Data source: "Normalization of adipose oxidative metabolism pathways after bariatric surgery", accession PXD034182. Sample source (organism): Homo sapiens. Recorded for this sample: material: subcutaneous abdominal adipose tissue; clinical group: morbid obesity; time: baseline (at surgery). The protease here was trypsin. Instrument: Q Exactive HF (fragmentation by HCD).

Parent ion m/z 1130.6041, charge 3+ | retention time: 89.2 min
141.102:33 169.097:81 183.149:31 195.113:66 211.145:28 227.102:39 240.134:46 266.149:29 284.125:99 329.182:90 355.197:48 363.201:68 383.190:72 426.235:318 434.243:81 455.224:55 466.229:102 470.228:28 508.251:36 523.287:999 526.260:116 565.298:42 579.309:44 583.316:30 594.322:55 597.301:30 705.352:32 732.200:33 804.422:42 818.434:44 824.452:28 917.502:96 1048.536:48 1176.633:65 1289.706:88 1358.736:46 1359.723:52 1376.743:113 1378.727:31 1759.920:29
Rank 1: LPPGVDPAAVTSALSPEGVLSIQAAPASAQAPPPAAA, high, 90%
PTMs: none
Calculated mass: 3388.7878 Da
Precursor error: +0.8 ppm
Cleavages seen: 12 of 36
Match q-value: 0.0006
Protein: Heat shock protein beta-6 (HSPB6, O14558)
Protein's organism: Homo sapiens
Order not fixed by the main ion series: L1-P2, P3-D6, P7-A9, T11-A13, P16-A25, P26-Q30, P34-A37
Ions assigned:
- y4, 329.18
- y5, 426.24
- y6, 523.29
- y7, 594.32
- y12, 1048.54
- b2, 211.15
- b6, 579.31
- b9, 818.43
- b10, 917.50
- b13, 1176.63
- b14, 1289.71
- b15, 1376.74
- y8-17, 705.35
- b15-18, 1358.74
- a2, 183.15
- PA-28 internal, 141.10
- PA internal, 169.10
- PP internal, 195.11
- PE internal, 227.10
- PAA internal, 240.13
- APP internal, 266.15
- DPA internal, 284.13
- APPP internal, 363.20
- VDPA internal, 383.19
- PASAQ internal, 455.22
- PPGVD internal, 466.23
- PASAQA internal, 526.26